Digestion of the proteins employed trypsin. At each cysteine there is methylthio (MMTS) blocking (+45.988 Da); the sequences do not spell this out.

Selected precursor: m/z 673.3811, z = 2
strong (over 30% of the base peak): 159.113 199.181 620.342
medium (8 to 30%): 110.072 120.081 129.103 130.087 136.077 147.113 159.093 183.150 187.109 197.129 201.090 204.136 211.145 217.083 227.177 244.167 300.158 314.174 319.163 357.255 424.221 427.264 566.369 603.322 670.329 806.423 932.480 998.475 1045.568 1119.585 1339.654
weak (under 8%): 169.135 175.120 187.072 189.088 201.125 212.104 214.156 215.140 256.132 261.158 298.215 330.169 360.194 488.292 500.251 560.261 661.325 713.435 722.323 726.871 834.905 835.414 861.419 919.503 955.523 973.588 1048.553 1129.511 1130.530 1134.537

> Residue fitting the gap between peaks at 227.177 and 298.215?
For a gap of 71.038, the match is alanine (A), with residue mass 71.037.

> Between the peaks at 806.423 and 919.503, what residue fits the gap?
A gap of 113.080 fits leucine or isoleucine (L/I), residue mass 113.084.

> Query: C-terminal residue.
Lysine, K.

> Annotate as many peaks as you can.
y1 = 147.11 | y2 = 261.16 | y3 = 424.22 | y5 = 620.34 | y6 = 806.42 | y7 = 919.50 | y8 = 1048.55 | y9 = 1119.59 | b2 = 227.18 | b3 = 298.22 | y1-H2O = 129.10 | y1-NH3 = 130.09 | y5-NH3 = 603.32 | a2 = 199.18 | int IAE = 314.17 | int PVY = 360.19 | int AEIW = 500.25 | immonium Y = 136.08 | immonium W = 159.09

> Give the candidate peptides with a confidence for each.
1. IIAEIWPVYNK, very high, 99%

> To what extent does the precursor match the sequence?
The m/z calculates to 673.3794, so the error is +2.6 ppm.

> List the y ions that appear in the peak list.
y1, y2, y3, y5, y6, y7, y8 and y9.

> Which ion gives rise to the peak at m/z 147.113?
At m/z 147.113 the ion is y1, which denotes the last residue (K), charge 1+.

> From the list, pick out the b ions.
b2 and b3.